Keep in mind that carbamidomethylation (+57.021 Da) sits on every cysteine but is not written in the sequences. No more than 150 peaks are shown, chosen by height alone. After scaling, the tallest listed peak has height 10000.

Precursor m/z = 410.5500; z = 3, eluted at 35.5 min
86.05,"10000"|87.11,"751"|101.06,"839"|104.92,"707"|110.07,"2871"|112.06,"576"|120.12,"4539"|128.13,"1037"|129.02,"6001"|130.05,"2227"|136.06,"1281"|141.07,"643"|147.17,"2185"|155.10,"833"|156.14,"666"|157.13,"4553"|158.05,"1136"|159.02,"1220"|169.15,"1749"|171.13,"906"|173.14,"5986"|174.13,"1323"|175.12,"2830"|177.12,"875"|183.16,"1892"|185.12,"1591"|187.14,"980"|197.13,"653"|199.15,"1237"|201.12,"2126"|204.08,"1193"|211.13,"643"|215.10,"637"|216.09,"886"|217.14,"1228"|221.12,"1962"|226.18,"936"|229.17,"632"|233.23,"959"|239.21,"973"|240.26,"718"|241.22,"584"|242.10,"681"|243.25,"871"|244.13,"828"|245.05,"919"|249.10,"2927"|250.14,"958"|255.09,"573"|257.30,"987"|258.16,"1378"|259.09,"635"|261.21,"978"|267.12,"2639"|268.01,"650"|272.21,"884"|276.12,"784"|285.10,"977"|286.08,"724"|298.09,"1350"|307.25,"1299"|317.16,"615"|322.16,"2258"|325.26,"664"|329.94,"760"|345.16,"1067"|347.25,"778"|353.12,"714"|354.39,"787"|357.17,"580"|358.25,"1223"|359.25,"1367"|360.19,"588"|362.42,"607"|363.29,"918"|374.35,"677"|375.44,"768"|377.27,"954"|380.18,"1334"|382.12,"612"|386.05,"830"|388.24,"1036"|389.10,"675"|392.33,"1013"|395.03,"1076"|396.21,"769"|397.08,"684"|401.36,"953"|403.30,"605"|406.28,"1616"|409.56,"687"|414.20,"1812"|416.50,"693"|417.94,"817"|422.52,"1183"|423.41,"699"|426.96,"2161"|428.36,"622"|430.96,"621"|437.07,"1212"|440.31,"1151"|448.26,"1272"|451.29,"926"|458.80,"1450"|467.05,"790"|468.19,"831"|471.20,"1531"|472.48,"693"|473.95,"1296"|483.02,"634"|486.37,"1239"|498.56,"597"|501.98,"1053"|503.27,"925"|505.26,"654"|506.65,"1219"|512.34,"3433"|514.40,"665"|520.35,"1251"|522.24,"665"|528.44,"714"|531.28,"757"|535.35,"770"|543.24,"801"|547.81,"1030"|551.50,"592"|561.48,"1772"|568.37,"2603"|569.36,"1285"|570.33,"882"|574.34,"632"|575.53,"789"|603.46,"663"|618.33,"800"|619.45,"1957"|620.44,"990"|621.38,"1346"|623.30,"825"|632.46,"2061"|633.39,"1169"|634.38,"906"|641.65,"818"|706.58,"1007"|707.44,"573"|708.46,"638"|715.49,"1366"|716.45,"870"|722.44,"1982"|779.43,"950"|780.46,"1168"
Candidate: EKEQVTEPAAK (0.40)
Assignments:
ion	m/z
y1+	147.17
b8++	471.20
y1-H2O+	129.02
y7++ or b6++	358.25
y8++ or b7++	422.52
y7+ or b6+	715.49

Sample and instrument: The enzyme used for digestion was trypsin. The mass spectrometer used for acquisition was Orbitrap Eclipse. Fragments were measured at unit resolution, so match them within 0.5 m/z.